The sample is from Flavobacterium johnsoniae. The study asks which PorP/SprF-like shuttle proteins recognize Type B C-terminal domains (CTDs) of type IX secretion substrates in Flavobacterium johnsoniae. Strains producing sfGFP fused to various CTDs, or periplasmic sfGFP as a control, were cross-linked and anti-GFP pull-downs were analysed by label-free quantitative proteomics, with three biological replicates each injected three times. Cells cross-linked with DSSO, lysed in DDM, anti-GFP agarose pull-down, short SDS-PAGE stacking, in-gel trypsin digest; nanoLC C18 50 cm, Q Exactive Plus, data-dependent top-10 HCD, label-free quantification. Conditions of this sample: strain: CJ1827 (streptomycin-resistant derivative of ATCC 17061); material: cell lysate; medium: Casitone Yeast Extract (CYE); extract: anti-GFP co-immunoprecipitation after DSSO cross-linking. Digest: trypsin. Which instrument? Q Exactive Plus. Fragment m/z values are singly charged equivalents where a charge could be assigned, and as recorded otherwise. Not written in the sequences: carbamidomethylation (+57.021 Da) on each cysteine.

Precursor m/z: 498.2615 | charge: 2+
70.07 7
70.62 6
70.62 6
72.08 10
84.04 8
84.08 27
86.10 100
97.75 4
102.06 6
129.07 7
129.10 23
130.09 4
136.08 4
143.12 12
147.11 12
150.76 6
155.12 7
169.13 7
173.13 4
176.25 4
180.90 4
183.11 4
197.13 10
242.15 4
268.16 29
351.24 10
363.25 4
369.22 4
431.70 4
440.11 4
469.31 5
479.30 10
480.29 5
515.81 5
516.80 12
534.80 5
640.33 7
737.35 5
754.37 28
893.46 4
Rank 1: AGINTQTYK (near certain)
Molecular formula: C43H70N12O15
Monoisotopic mass: 994.5084 Da
Error: +0.1 ppm
Neutral mass: 994.508 Da
Peak identities: imm. Q-NH3 84.04, imm. K-NH3 84.08, imm. L/I 86.10, b2 129.07, y1-H2O 129.10, y1-NH3 130.09, imm. Y 136.08, y1 147.11, b3 242.15, y5 640.33, y6-NH3 737.35, y6 754.37